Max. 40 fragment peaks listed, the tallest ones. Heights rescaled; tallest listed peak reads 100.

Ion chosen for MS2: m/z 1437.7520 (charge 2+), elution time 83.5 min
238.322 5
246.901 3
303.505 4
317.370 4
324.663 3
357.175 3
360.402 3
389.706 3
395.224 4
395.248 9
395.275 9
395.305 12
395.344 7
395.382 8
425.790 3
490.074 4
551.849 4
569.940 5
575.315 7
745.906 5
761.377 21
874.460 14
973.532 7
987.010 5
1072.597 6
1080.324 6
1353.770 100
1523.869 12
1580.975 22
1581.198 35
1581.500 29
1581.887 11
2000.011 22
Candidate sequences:
- LLDQLQYC[+57.0215]ESTGIPLAVVLGESELAR, probability 0.90
Modifications: carbamidomethylation on C8
Formula: C126H208N32O42S
Mass error: +1.7 ppm
Cleavages seen: 7 of 25
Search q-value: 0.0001
Protein: histidine--tRNA ligase (A0A3Q0KDC5)
Residues whose order the peaks leave open: L1-Y7, C8-T11, G12-I13, P14-A16, V18-L19, G20-E21, S22-R26
Annotation:
* 357.175 = internal LDQ
* 575.315 = y5
* 761.377 = y7
* 874.460 = b7
* 973.532 = y9
* 1072.597 = y10
* 1353.770 = y13
* 1523.869 = y15

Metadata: The sample material stems from Schistosoma mansoni. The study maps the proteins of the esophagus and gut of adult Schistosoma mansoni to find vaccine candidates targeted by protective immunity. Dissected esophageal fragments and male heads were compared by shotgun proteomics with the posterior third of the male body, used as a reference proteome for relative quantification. Conditions of this sample: material: esophageal fragment; time: adult, 45 days after mouse infection. Protease used: trypsin.